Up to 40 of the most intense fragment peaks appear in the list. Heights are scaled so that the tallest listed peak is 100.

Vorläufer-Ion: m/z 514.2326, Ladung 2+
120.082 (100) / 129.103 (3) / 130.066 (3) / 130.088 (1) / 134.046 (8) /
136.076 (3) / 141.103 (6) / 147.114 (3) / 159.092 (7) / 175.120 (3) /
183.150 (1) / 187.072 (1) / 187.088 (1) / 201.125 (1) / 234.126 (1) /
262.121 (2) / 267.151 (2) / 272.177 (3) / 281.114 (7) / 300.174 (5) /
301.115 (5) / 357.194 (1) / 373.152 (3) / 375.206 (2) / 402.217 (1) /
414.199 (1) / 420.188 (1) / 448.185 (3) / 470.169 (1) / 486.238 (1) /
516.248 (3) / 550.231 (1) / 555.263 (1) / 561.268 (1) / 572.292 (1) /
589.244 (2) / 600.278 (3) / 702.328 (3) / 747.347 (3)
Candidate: LWGENFFD - almost certain
Mass error: +5.8 ppm | Backbone bonds with an ion: 6 of 7 | Order not fixed by the main ion series: L1-W2
Peak labels:
120.082,imm. F
134.046,y1
159.092,imm. W
187.072,internal GE
234.126,internal NF-CO
262.121,internal NF
272.177,a2
281.114,y2
300.174,b2
301.115,internal GEN
357.194,b3
373.152,internal WGE
448.185,internal GENF
486.238,b4
600.278,b5
747.347,b6

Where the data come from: This sample is of Arabidopsis thaliana origin. Sample conditions: strain: Col-0; genotype: wild type; material: seedlings (cotyledons); treatment: lincomycin; time: 6 days after sowing; extract: soluble protein fraction. Proteins were proteolysed with trypsin. The instrument was Q Exactive.